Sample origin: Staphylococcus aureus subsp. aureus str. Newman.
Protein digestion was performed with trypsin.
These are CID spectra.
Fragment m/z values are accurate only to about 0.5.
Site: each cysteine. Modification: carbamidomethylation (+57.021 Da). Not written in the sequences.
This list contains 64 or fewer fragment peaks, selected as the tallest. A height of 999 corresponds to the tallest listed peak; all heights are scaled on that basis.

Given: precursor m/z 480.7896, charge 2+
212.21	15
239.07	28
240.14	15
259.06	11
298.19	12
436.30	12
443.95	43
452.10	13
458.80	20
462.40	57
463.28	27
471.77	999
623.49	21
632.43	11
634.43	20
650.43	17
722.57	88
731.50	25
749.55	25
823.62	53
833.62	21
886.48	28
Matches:
* HTVAQIVGK(+8.01): 0.99
Modified residues: a heavy SILAC label on K9
Elemental formula: C36[13C]6H73N11[15N]2O12
Calculated mass: 959.5644 Da
Precursor mass error: +0.3 ppm
Share of listed intensity explained: 82%
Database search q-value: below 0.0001
Species: Staphylococcus aureus
Precursor neutral mass: 959.565 Da
Residues the ladder does not order: A4-I6, G8-K9
Ions assigned: 471.77 (parent-H2O(2+)); 722.57 (y7); 823.62 (y8); 239.07 (b2); 749.55 (b7); 731.50 (b7-H2O); 623.49 (y6); 650.43 (b6); 212.21 (y2); 632.43 (b6-H2O)